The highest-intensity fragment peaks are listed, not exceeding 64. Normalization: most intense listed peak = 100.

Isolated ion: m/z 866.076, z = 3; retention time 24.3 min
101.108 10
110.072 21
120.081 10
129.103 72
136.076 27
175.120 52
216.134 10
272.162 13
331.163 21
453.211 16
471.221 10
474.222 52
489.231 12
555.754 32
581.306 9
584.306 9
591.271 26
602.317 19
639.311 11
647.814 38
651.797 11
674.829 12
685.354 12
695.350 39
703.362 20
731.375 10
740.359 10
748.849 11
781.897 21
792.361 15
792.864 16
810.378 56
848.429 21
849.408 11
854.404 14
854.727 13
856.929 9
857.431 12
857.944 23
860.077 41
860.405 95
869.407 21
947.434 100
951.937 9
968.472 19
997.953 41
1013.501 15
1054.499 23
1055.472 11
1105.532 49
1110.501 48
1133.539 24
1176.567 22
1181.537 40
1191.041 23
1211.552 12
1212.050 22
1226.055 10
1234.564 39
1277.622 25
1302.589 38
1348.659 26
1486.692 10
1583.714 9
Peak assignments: a1 (101.108); immonium H (110.072); immonium F (120.081); immonium Y (136.076); y1 (175.120); b2 (216.134); b3 (331.163); y3 (453.211); b5-H2O (471.221); y7^2 (474.222); b5 (489.231); y8^2 (555.754); y4 (581.306); b6-H2O (584.306); y9^2 (591.271); b6 (602.317); y10^2 (647.814); b12^2 (651.797); b7-H2O (685.354); y5 (695.350); b7 (703.362); y12^2 (748.849); y13^2 (792.361); y13^2 isotope (792.864); y6 (810.378); b8-NH3 (849.408); p-H2O^3 (860.077); p-NH3^3 (860.405); y7 (947.434); y16^2 (997.953); b9 (1013.501); y17^2 (1054.499); y8 (1110.501); y9 (1181.537); y20^2 (1191.041); b21^2 (1211.552); b21^2 isotope (1212.050); y21-NH3^2 (1226.055); y21^2 (1234.564); b12 (1302.589); y13 (1583.714)
Best match: KSDGTLTYFSSDIAYHDNKYDR (prob. 99%)
Share of listed intensity explained: 71% | Bond coverage: 17 of 21 | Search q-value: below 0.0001 | Order taken from the database: G4-T5, Y8-F9, S11-D12, Y20-D21
Probable second peptide in the scan: GITIATAHVEYETATR/2 at m/z 866.95, with b3 (272.162); y6 (740.359); y7 (869.407); y8 (968.472); y9 (1105.532); y10 (1176.567); y11 (1277.622); y12 (1348.659)

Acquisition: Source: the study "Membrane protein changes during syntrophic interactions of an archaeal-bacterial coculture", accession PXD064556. Organisms in this study: Nitratidesulfovibrio vulgaris str. Hildenborough and Methanococcus maripaludis S2. Proteins were cut into peptides with trypsin. Peptides were fragmented with HCD and the spectra were recorded on Orbitrap Exploris 480.